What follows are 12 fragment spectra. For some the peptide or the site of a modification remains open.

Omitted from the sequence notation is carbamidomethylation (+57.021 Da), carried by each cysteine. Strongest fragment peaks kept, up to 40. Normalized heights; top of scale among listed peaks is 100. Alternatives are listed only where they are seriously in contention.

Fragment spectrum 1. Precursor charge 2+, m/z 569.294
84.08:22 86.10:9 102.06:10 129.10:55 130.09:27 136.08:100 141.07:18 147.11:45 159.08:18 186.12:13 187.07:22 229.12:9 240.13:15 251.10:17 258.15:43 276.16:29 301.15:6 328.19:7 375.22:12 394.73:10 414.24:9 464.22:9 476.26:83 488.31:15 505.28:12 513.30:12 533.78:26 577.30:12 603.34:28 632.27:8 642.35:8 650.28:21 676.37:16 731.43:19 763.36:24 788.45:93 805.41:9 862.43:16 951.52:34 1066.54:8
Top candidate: YN(+0.98)QKLDVEK [85%]; else YN(+0.98)QKDLVEK [10%]
The order of two neighbouring residues is in doubt.
Ion assignments (first sequence): 84.08 Imm-K-17 | 86.10 Imm-L/I | 102.06 Imm-E | 129.10 y(1)-18 | 130.09 y(1)-17 | 136.08 Imm-Y | 147.11 y(1) | 251.10 a(2) | 258.15 y(2)-18 | 276.16 y(2) | 328.19 int(LDV) | 375.22 y(3) | 603.34 y(5) | 731.43 y(6) | 763.36 b(6) | 862.43 b(7)

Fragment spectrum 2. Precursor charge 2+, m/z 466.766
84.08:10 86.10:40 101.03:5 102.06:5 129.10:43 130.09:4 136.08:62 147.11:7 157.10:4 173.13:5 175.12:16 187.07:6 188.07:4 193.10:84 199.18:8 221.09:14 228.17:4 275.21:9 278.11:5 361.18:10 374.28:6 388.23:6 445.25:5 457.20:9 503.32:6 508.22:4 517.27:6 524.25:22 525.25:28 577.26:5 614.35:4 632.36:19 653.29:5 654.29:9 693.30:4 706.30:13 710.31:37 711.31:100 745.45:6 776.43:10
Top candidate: (+42.01)-GSLEEVKK isolated at M+1 [90%]
Ion assignments: 84.08 Imm-K-17 | 86.10 Imm-L/I | 102.06 Imm-E | 129.10 y(1)-18 | 130.09 y(1)-17 | 147.11 y(1) | 187.07 b(2) | 275.21 y(2) | 374.28 y(3) | 503.32 y(4) | 614.35 y(5)-18 | 632.36 y(5) | 745.45 y(6)

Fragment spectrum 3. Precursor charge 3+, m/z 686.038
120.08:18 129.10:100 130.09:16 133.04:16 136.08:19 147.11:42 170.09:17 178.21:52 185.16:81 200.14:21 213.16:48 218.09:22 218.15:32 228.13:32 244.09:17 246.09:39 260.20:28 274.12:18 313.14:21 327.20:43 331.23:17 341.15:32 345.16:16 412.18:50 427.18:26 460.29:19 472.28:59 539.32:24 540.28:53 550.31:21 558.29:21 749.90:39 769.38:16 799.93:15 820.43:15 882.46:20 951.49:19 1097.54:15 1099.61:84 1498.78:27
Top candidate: unidentified

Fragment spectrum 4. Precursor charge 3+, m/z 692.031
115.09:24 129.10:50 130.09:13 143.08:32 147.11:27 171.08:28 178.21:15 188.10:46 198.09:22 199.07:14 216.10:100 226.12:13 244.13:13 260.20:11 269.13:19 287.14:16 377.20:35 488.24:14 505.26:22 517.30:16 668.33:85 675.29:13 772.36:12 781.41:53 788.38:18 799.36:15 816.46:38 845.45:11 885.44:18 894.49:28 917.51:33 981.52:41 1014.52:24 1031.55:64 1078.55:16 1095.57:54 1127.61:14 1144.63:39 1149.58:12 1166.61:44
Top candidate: none found

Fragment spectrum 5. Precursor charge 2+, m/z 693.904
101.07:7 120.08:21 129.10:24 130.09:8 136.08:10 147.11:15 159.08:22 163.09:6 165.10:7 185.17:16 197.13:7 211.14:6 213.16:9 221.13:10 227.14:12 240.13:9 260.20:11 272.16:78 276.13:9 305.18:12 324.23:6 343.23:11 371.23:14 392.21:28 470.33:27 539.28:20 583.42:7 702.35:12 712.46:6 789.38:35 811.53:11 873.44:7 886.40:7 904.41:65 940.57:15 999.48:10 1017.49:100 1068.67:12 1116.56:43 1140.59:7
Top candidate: (+42.01)-FQKEVELPLLK isolated at M+1 [95%]
Ion assignments: 101.07 Imm-Q | 120.08 Imm-F | 129.10 y(1)-18 | 130.09 y(1)-17 | 147.11 y(1) | 260.20 y(2) | 470.33 y(4) | 583.42 y(5) | 712.46 y(6) | 811.53 y(7) | 940.57 y(8) | 1068.67 y(9)

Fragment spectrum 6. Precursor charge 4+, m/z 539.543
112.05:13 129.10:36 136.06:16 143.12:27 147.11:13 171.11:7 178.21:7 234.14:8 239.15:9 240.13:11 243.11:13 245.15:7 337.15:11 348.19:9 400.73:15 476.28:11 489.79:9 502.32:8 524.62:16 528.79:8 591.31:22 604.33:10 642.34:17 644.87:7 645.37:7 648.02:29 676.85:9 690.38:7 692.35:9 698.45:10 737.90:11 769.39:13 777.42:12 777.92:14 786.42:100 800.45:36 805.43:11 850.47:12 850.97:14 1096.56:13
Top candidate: (+42.01)-GLNQKPGETRLDLVDKNSK isolated at M+1 [65%]; else (+42.01)-GLN(+0.98)QKPGETRLDLVDKNSK [20%]
A deamidated peptide is hard to tell from a heavier isotope of the unmodified one.
Ion assignments (first sequence): 129.10 y(1)-18 | 147.11 y(1) | 234.14 y(2) | 243.11 int(NQ) | 348.19 y(3) | 476.28 y(4) | 524.62 y(14)^3 | 591.31 y(5) | 644.87 y(11)^2 | 645.37 y(11)^2 13C | 648.02 y(17)^3 | 690.38 y(6) | 737.90 y(13)^2 | 777.42 y(14)-18^2 | 777.92 y(14)-18^2 13C | 786.42 y(14)^2 | 850.47 y(15)^2 | 850.97 y(15)^2 13C

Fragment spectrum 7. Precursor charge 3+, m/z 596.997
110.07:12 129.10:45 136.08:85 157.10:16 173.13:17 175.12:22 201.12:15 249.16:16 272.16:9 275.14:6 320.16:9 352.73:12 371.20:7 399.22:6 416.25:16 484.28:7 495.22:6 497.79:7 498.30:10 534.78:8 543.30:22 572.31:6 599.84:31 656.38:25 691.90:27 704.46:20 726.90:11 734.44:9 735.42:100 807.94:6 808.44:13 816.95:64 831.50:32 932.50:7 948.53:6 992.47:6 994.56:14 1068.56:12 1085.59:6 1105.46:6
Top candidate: (+42.01)-LYSAILHEDFLIRR isolated at M+1 [99%]
Ion assignments: 110.07 Imm-H | 136.08 Imm-Y | 175.12 y(1) | 272.16 int(SAI) | 352.73 y(5)^2 | 495.22 int(LHED) | 534.78 y(8)-17^2 | 543.30 y(8)^2 | 572.31 b(5)-18 | 599.84 y(9)^2 | 656.38 y(10)^2 | 691.90 y(11)^2 | 704.46 y(5) | 726.90 y(12)-17^2 | 735.42 y(12)^2 | 807.94 y(13)-18^2 | 808.44 y(13)-17^2 | 816.95 y(13)^2 | 948.53 y(7) | 1068.56 y(8)-17 | 1085.59 y(8)

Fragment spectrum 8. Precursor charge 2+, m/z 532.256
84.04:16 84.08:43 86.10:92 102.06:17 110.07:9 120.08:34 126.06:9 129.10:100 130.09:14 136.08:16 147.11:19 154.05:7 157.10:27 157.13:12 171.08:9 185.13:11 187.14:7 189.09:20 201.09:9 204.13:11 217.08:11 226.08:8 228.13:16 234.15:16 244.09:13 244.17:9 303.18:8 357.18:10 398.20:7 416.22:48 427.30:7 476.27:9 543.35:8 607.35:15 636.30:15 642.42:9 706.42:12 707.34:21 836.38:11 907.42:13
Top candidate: (+42.01)-LAEAGYPDGK isolated at M+1 [90%]
Ion assignments: 84.04 Imm-E-18 | 84.08 Imm-K-17 | 86.10 Imm-L/I | 102.06 Imm-E | 129.10 y(1)-18 | 130.09 y(1)-17 | 136.08 Imm-Y | 147.11 y(1) | 204.13 y(2) | 398.20 y(4)-18 | 416.22 y(4) | 636.30 y(6) | 707.34 y(7) | 836.38 y(8) | 907.42 y(9)

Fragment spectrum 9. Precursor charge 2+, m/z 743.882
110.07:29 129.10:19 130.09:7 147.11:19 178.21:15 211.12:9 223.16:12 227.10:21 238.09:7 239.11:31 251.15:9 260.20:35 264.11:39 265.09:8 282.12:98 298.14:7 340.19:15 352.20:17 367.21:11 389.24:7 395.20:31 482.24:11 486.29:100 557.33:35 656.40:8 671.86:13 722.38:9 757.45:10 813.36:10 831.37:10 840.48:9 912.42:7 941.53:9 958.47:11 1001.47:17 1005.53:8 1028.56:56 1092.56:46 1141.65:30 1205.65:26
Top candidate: (+42.01)-THISTM(+15.99)TVAPELK isolated at M+1 [90%]
Ion assignments: 110.07 Imm-H | 129.10 y(1)-18 | 130.09 y(1)-17 | 147.11 y(1) | 260.20 y(2) | 298.14 int(APE) | 340.19 int(PEL) | 389.24 y(3) | 486.29 y(4) | 557.33 y(5) | 656.40 y(6) | 671.86 y(12)^2 | 757.45 y(7) | 840.48 y(8)-64 | 941.53 y(9)-64 | 1005.53 y(9) | 1028.56 y(10)-64 | 1092.56 y(10) | 1141.65 y(11)-64 | 1205.65 y(11)

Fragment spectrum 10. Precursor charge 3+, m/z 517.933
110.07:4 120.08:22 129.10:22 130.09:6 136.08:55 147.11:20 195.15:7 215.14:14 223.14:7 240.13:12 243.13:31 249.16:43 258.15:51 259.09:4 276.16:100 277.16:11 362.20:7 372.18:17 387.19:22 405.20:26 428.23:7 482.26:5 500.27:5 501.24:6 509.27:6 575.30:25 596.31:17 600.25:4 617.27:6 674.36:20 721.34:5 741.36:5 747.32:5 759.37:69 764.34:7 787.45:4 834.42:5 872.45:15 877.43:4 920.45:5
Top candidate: not identified

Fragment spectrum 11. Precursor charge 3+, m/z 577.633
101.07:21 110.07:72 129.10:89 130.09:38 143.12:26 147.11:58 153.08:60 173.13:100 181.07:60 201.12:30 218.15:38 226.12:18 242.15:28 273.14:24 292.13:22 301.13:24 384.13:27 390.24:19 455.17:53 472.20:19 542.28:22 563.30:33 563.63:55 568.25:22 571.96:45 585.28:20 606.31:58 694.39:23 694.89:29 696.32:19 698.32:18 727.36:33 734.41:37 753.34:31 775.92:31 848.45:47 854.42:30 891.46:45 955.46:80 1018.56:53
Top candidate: (+42.01)-HYGALQGLNKSETAAK isolated at M+1 [99%]
Ion assignments: 101.07 Imm-Q | 110.07 Imm-H | 129.10 y(1)-18 | 130.09 y(1)-17 | 147.11 y(1) | 201.12 y(2)-17 | 218.15 y(2) | 242.15 int(GAL) | 292.13 int(YGA) | 390.24 y(4) | 606.31 y(6) | 694.39 y(14)^2 | 694.89 y(14)^2 13C | 734.41 y(7) | 775.92 y(15)^2 | 848.45 y(8) | 1018.56 y(10)

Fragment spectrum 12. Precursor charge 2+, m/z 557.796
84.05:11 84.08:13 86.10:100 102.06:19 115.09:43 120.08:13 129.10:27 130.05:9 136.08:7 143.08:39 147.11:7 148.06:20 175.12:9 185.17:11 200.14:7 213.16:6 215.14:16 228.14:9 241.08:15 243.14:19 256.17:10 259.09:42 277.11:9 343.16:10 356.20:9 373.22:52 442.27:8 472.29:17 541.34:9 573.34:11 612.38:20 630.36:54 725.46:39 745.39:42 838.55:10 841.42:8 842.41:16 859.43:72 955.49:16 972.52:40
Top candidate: (+42.01)-VLNDGTVPTR isolated at M+1 [90%]
Ion assignments: 86.10 Imm-L/I | 175.12 y(1) | 200.14 int(LN-28) | 228.14 int(LN) | 343.16 int(LND) | 356.20 y(3)-17 | 373.22 y(3) | 472.29 y(4) | 573.34 y(5) | 630.36 y(6) | 745.39 y(7) | 841.42 y(8)-18 | 842.41 y(8)-17 | 859.43 y(8) | 955.49 y(9)-17 | 972.52 y(9)

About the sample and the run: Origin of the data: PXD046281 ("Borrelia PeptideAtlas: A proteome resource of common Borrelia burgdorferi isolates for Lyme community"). Source species: Borreliella burgdorferi. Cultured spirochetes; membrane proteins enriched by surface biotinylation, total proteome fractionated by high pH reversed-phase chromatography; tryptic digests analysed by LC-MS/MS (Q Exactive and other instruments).